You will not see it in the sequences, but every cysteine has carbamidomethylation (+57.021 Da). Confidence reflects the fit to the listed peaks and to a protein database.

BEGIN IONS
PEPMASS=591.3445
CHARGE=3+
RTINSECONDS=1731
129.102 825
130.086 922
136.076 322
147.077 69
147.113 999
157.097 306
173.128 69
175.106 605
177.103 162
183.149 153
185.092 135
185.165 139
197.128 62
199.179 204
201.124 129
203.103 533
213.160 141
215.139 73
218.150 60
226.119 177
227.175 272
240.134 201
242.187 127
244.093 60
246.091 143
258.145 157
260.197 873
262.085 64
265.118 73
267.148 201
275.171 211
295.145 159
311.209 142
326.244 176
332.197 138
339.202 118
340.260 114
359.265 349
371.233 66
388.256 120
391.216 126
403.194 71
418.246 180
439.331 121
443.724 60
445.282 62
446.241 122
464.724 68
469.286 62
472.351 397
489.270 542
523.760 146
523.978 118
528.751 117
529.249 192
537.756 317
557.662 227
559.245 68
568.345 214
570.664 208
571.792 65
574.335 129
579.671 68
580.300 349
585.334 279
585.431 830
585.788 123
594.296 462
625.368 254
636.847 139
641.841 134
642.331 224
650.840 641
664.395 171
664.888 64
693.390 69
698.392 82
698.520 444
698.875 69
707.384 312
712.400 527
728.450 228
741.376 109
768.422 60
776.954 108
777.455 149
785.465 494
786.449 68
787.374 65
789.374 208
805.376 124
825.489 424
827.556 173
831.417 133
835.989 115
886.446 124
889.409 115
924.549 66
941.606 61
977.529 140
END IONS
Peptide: TTNKKEENEIILVLK - confident, 99%
Theoretical neutral mass: 1771.0091 Da
Precursor error: +1.4 ppm
Matched intensity: 62%
Bond coverage: 12 of 14
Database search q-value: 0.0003
Protein match: Apolipophorin (PSYICH_LOCUS3168, A0A9P0CET2)
Residues: 459-473
Precursor neutral mass: 1771.012 Da
Stretches of unproven order: K5-E7
Peak assignments:
mz,ion
147.113,y1
260.197,y2
359.265,y3
472.351,y4
585.431,y5
698.520,y6
827.556,y7
941.606,y8
664.395,y11^2
728.450,y12^2
785.465,y13^2
523.978,y13^3
835.989,y14^2
557.662,y14^3
203.103,b2
831.417,b7
537.756,b9^2
594.296,b10^2
650.840,b11^2
707.384,b12^2
129.102,y1-H2O
130.086,y1-NH3
242.187,y2-H2O
776.954,y13-NH3^2
185.092,b2-H2O
464.724,b8-NH3^2
528.751,b9-H2O^2
529.249,b9-NH3^2
585.788,b10-NH3^2
641.841,b11-H2O^2
642.331,b11-NH3^2
698.875,b12-NH3^2
175.106,a2
585.334,precursor-H2O^3
185.165,internal-LV-CO
199.179,internal-II-CO
213.160,internal-LV
227.175,internal-II
240.134,internal-KE-H2O
244.093,internal-EN
258.145,internal-KE
326.244,internal-ILV
340.260,internal-IIL
439.331,internal-IILV
777.455,y13-NH3^2 iso1

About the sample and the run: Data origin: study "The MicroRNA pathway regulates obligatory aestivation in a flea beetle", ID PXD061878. Sample origin: Psylliodes chrysocephalus. Sample details: material: whole body, adult females (pool of 4). enzyme=trypsin. Acquisition details: instrument Q Exactive, fragmentation HCD.